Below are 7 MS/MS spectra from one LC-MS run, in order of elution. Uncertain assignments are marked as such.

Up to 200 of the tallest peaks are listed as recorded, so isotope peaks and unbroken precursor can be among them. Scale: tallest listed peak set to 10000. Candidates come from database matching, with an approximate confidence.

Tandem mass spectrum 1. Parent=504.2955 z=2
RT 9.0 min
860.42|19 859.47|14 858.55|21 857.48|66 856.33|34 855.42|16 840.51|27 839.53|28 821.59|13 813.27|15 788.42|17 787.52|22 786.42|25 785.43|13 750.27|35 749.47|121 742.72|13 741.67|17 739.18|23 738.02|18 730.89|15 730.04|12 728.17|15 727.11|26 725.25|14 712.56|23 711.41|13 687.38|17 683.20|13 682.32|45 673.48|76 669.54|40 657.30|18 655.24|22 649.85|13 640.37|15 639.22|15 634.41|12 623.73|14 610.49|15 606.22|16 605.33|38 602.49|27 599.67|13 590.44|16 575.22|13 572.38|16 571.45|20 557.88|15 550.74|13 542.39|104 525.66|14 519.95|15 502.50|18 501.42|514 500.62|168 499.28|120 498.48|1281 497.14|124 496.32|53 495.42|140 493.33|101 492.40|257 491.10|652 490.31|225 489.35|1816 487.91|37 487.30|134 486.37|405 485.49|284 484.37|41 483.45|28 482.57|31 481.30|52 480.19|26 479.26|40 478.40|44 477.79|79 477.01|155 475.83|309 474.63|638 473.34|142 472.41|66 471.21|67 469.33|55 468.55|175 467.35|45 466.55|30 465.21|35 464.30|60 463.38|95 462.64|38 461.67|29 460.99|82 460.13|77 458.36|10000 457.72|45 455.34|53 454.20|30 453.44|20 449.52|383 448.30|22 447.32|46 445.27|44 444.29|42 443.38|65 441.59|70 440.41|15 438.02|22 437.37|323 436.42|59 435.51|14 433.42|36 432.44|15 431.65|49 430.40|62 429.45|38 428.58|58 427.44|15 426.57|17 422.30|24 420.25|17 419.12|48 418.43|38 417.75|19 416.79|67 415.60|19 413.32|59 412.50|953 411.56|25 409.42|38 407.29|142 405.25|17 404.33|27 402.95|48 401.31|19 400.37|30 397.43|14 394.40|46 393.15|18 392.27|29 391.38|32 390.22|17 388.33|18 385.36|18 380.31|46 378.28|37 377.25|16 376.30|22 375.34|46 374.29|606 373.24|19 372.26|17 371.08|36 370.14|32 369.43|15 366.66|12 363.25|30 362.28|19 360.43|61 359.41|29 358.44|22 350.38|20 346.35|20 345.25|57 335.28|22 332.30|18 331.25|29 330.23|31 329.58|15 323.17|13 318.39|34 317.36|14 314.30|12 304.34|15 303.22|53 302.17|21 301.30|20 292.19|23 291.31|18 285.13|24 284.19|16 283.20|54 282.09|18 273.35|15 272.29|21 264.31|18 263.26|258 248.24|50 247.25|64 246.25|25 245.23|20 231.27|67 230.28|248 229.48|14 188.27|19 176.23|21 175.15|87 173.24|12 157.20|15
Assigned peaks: no assignments
Rank 1: unknown

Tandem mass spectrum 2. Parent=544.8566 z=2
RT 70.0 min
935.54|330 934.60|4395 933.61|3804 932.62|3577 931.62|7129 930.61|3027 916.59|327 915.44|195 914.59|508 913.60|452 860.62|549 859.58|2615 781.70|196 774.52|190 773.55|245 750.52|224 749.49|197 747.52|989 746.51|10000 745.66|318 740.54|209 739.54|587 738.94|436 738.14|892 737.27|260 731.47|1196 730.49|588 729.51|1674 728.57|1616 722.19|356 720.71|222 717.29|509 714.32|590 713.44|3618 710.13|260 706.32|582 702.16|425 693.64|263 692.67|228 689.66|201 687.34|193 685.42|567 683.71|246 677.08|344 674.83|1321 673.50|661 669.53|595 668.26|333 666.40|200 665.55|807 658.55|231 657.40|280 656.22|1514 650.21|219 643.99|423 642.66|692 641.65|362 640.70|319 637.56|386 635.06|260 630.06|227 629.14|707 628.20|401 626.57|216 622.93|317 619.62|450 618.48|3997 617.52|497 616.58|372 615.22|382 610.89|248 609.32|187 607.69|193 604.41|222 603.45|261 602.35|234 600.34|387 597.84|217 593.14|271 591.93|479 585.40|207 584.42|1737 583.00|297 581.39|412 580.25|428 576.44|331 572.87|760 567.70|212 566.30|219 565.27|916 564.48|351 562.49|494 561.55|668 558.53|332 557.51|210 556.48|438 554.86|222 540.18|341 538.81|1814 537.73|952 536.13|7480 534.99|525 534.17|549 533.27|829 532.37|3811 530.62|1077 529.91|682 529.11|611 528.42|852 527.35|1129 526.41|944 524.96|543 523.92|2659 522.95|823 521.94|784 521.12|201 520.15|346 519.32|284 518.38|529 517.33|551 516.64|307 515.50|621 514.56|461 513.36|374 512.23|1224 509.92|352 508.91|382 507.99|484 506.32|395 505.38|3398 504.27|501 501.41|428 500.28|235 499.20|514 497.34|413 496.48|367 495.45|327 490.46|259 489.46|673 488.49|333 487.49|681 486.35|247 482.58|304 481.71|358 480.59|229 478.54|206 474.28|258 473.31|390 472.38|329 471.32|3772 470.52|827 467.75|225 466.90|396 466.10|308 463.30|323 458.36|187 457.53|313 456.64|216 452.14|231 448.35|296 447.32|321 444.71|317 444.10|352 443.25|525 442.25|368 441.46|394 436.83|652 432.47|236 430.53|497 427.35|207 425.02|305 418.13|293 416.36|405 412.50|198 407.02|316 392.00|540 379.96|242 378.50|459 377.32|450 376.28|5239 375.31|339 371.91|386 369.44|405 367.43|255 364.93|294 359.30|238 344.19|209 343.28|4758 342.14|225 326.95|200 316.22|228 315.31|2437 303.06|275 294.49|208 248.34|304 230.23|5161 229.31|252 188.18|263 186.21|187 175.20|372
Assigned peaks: no assignments
Rank 1: no reliable match

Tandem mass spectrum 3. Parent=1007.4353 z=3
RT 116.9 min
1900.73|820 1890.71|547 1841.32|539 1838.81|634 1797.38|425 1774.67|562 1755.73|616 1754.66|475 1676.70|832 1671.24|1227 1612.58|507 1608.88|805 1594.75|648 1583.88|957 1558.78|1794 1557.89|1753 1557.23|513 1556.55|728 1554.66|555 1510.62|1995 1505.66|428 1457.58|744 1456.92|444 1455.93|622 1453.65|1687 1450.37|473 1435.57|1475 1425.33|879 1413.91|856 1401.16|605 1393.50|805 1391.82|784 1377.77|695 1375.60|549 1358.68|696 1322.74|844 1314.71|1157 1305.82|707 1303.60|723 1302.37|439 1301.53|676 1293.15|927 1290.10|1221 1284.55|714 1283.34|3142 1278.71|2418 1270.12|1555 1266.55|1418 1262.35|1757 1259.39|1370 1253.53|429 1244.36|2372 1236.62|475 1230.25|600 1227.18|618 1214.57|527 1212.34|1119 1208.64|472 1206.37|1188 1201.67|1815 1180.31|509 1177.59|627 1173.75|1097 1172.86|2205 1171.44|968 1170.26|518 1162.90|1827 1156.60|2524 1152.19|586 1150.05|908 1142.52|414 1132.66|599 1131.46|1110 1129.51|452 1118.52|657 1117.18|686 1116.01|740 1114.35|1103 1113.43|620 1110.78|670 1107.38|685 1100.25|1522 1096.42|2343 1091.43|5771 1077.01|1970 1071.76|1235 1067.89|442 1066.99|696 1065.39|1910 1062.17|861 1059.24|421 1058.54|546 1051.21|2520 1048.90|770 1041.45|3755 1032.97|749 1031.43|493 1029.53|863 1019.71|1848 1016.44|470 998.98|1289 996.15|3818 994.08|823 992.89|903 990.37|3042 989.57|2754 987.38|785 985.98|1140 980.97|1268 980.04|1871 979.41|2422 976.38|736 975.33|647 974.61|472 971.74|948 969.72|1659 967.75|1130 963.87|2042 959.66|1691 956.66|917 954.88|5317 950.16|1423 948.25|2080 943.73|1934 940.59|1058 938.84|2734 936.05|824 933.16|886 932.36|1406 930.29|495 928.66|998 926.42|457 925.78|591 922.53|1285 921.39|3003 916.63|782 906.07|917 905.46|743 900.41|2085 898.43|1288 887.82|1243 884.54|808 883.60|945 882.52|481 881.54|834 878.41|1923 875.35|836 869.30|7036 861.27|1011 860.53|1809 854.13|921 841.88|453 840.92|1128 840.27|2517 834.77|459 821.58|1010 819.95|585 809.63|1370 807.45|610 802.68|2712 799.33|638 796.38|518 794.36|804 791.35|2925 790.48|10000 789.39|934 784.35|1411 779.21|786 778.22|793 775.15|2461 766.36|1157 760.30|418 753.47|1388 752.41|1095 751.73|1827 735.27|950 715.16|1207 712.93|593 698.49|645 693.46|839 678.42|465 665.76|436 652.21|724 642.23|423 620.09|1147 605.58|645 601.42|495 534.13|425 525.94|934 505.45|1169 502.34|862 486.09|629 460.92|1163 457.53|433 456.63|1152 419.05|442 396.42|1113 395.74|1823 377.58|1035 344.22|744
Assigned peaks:
790.48  y5
869.30  y14++
1091.43  y19++
954.88  y16++
1041.45  b20-H2O++
1283.34  b12
990.37  y17++
921.39  y6
791.35  y5 isotope
840.27  b7
1172.86  y20++
1510.62  y11 or b15
1453.65  b14
1266.55  y9
922.53  y6 isotope
505.45  y2
620.09  b5
985.98  b19++
840.92  y13++
928.66  b18++
525.94  y7++
693.46  y4
1358.68  y24++
1301.53  y23++
1113.43  b10
1755.73  b17 isotope
1170.26  b11
1754.66  b17
419.05  b3
Rank 1: [Acetyl]-MMNNSGYSDAGLGLGDETDEMPSTEK[TMT6plex] (prob. 0.99)
Modified residues: acetylation on the N-terminus and a TMT 6/10/11-plex tag on K26; Share of listed intensity explained: 27%; Backbone bonds with an ion: 18 of 25; Protein: Filamin-C (FLNC, Q14315)

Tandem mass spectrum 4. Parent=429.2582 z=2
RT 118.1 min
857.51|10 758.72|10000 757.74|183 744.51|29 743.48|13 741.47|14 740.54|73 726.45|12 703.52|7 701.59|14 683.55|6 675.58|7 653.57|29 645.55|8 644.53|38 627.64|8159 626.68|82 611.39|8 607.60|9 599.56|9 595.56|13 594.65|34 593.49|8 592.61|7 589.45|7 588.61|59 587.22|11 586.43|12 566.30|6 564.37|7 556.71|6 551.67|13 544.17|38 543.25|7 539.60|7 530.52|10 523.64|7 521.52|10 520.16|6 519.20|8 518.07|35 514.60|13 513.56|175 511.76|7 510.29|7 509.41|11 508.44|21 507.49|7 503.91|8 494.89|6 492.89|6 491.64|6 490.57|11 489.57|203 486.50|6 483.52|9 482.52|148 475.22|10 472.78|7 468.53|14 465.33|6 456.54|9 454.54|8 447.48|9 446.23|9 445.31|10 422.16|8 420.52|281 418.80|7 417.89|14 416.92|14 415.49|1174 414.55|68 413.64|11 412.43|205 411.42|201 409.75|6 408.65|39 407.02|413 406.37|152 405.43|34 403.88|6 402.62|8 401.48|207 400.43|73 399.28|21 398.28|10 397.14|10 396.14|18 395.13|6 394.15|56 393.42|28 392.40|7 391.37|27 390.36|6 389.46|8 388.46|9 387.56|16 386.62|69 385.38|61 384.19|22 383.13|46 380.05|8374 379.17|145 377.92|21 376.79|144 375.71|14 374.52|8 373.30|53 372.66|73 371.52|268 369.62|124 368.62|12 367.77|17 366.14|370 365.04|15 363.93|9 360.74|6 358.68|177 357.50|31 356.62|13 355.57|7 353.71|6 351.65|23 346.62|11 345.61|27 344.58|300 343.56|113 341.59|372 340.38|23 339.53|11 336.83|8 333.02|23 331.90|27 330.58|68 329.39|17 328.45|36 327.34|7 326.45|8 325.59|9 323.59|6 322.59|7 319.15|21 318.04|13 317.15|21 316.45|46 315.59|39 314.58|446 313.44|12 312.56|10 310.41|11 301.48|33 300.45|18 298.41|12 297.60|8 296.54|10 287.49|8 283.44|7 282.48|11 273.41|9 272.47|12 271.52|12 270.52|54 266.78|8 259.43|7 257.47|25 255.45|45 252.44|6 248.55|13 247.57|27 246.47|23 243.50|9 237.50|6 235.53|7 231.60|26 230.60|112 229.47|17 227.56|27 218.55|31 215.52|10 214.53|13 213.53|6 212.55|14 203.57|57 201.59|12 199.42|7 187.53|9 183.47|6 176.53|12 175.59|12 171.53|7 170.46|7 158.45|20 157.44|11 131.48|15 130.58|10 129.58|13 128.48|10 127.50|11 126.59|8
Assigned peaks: no assignments
Rank 1: no peptide assigned

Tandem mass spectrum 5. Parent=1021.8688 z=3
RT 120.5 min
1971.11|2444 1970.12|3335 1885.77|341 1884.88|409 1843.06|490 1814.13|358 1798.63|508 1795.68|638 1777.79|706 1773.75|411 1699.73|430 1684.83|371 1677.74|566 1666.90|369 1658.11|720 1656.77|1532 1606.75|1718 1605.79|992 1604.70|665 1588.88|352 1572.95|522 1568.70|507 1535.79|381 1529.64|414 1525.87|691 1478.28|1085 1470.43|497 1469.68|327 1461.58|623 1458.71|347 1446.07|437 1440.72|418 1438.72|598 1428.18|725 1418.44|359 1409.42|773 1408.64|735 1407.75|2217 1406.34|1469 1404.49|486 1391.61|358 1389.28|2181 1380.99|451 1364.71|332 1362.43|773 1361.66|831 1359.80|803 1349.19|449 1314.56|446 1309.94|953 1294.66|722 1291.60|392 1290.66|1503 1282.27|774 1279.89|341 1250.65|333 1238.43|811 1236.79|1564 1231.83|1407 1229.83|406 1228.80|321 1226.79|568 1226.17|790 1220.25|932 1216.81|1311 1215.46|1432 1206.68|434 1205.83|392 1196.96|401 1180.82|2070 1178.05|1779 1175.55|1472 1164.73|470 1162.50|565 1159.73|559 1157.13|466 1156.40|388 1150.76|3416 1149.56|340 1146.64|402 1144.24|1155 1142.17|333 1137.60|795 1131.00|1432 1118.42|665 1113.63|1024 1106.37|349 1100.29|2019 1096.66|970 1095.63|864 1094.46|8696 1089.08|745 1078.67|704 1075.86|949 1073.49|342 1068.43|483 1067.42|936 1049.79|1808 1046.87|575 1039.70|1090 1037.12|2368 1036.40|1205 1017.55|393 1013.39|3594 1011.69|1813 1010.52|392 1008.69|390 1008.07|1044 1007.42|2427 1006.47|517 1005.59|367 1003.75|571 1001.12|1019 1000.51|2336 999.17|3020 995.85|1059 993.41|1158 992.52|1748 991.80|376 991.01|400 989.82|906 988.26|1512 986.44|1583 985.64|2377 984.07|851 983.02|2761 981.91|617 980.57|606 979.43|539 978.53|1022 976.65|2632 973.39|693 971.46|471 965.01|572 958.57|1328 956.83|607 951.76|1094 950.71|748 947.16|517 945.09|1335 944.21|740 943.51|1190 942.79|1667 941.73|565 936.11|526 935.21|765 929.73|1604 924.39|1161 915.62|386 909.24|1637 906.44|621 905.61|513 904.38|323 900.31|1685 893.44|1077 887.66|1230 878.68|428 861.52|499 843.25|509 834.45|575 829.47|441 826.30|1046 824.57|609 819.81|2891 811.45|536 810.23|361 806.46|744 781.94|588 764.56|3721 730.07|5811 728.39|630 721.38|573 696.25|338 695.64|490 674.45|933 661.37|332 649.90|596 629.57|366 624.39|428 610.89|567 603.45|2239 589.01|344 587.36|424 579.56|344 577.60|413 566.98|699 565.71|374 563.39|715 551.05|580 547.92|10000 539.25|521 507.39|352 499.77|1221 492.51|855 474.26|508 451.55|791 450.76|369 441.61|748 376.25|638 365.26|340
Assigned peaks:
547.92  y10++
1094.46  y10
730.07  y14++
764.56  b5
1150.76  y22++
1970.12  b17
999.17  y19-H2O++
976.65  b17-H2O++
1971.11  b17 isotope
985.64  b17++
603.45  y5
1407.75  b11
1049.79  b8
992.52  b7
909.24  y17++
1656.77  y16
1290.66  y12
887.66  b15++
1036.40  y20++
993.41  b7 isotope
1008.07  y19++
1605.79  b13
674.45  y6
1095.63  y10 isotope
1361.66  y13
1408.64  b11 isotope
861.52  b6
1146.64  b9
1291.60  y12 isotope
Rank 1: [TMT6plex]-VPPLQPMGPTC[Carbamidomethyl]PTPAPVPPPEAPSPFR (prob. 0.90)
Modified residues: a TMT 6/10/11-plex tag on the N-terminus and carbamidomethylation on C11; Share of listed intensity explained: 34%; Backbone bonds with an ion: 13 of 26; Protein: Proline-, glutamic acid- and leucine-rich protein 1 (PELP1, Q8IZL8)

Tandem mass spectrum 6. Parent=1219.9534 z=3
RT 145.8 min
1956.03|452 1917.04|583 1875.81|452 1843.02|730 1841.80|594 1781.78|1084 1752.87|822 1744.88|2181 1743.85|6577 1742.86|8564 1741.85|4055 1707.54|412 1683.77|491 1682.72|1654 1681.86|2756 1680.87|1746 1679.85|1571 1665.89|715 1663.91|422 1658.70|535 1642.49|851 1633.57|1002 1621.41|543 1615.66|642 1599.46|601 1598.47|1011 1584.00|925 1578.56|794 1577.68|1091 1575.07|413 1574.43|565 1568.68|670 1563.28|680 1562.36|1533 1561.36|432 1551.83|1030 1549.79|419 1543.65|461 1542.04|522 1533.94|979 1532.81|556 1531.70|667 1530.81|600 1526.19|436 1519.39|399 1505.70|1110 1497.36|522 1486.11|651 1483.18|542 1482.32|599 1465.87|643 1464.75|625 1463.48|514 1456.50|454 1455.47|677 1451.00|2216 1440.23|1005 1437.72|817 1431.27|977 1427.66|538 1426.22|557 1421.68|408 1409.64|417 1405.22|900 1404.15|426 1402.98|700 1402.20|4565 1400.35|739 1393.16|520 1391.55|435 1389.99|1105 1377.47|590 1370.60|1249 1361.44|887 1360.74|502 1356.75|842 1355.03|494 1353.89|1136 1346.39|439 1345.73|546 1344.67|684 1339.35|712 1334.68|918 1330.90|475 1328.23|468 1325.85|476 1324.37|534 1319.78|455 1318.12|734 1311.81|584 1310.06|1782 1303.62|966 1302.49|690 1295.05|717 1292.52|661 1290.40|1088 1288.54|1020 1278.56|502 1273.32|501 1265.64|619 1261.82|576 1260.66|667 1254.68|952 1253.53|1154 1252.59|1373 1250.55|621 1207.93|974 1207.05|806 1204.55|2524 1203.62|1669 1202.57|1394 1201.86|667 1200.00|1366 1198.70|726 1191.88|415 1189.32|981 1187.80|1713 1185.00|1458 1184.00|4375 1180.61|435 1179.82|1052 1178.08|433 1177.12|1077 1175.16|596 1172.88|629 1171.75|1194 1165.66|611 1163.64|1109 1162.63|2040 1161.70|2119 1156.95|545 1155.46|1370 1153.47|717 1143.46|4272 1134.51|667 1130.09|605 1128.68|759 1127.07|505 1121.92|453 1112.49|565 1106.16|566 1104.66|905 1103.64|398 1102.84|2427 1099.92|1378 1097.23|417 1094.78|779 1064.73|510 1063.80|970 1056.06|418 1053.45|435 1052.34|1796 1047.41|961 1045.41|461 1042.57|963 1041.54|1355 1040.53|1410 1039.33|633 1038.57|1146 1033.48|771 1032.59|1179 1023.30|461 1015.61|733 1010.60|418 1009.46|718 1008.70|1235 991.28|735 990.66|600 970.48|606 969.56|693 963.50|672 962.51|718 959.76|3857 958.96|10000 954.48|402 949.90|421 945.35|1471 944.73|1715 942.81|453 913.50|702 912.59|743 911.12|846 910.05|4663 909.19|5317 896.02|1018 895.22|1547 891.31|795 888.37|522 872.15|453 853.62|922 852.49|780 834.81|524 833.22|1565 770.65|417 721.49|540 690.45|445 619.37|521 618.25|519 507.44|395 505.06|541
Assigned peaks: no assignments
Rank 1: unknown

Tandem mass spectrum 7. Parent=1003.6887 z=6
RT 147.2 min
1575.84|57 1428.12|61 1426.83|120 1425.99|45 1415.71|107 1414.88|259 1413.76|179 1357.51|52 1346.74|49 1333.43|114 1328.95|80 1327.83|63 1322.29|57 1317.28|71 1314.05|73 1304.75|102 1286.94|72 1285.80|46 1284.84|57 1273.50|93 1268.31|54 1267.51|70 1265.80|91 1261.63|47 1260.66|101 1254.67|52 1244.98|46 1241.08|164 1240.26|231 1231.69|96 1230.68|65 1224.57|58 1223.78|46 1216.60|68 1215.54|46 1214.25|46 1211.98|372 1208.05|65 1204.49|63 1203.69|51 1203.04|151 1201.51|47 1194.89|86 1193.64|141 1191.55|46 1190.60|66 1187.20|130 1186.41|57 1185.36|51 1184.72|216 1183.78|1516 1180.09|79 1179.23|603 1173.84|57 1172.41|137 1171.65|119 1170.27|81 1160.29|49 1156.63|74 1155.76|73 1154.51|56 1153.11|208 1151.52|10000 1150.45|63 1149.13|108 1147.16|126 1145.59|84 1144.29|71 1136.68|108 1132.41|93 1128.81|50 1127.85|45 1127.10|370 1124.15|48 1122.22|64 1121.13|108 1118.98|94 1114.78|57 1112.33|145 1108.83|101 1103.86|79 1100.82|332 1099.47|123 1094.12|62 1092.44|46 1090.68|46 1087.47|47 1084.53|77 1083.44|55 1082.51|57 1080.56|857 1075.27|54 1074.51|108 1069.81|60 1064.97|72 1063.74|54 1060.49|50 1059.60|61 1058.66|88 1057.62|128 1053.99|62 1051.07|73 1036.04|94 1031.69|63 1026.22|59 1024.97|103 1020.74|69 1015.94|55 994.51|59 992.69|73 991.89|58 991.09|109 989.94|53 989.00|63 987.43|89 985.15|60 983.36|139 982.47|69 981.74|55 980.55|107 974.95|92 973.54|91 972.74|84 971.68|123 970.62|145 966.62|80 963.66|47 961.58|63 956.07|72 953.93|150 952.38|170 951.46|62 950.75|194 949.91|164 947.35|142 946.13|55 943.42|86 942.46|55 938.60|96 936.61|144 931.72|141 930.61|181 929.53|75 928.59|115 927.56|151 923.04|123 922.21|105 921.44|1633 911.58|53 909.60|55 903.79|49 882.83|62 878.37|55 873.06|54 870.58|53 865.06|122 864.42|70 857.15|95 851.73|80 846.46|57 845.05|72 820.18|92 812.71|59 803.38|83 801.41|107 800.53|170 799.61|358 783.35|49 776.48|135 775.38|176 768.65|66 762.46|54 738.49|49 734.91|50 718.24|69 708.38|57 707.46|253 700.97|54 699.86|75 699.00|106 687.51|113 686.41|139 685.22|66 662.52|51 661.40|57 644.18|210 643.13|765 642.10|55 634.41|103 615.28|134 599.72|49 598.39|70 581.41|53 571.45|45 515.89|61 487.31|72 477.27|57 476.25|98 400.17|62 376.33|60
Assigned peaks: no assignments
Rank 1: no reliable match

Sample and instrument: The sample under study is from Homo sapiens. The digestion used trypsin. For these measurements the instrument was Orbitrap Fusion Lumos and fragmentation was done by CID. Fragments were measured at unit resolution, so match them within 0.5 m/z.